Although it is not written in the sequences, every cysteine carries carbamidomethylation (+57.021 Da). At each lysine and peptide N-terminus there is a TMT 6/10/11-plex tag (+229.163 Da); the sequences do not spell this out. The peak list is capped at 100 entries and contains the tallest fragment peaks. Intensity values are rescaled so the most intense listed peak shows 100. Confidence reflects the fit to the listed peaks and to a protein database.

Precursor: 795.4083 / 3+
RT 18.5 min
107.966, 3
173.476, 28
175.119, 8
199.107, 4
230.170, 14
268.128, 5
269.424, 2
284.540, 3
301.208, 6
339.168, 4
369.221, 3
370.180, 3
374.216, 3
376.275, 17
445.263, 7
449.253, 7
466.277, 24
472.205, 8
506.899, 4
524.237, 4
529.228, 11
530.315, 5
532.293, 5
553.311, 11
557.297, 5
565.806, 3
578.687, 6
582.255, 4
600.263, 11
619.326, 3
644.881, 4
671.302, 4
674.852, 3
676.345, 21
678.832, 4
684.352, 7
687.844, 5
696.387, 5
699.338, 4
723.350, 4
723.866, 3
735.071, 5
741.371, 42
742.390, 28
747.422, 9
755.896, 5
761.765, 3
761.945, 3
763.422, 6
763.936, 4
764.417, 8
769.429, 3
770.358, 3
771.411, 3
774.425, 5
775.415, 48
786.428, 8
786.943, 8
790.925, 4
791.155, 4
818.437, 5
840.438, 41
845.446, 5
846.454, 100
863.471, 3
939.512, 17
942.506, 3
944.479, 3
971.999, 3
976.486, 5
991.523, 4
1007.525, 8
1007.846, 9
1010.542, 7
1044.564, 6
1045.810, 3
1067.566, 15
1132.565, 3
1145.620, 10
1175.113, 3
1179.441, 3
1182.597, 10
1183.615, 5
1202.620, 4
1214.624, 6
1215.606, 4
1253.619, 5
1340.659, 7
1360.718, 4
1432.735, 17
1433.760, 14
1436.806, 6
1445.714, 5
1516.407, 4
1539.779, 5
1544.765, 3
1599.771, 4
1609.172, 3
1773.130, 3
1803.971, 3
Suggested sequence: SSQSGVAPTSADGAVVGMSPPPR (confident, 99%)
Formula: C97[13C]4H167N28[15N]O35S
Precursor error: +1.1 ppm
Bond coverage: 18 of 22
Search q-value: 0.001
Protein: Polycystin cation channel PKD1/PKD2 domain-containing protein (CHLRE_13g569550v5, A0A2K3CZJ6)
Protein positions: 4112-4134
Protein's organism: Chlamydomonas reinhardtii
Peak identities: y(1) (175.119), int. PT (199.107), whole tag (230.170), y(3) (369.221), y(4)-17 (449.253), y(4) (466.277), int. PTSAD (472.205), int. PTSADG (529.228), b(3) (532.293), y(5) (553.311), b(4) (619.326), b(5) (676.345), y(6) (684.352), y(7)-18 (723.350), y(7) (741.371), a(6) (747.422), b(6) (775.415), y(8) (840.438), b(7) (846.454), y(9) (939.512), y(10) (1010.542), b(9) (1044.564), y(11) (1067.566), y(12) (1182.597), b(11) (1202.620), y(13) (1253.619), y(14) (1340.659), b(14) (1445.714), b(15) (1544.765)

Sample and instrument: Derived from Chlamydomonas reinhardtii. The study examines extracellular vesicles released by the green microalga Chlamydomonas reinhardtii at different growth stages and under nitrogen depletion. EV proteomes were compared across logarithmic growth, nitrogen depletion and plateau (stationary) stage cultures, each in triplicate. Cells grown in TAP or nitrogen-free TAP under continuous light at 25 °C; extracellular vesicles isolated from culture medium and proteins analysed by LC-MS/MS on an Orbitrap Fusion. Conditions of this sample: material: extracellular vesicles from culture medium. The peptides come from proteins digested with trypsin. Spectra were acquired by HCD fragmentation; the instrument was Orbitrap Fusion.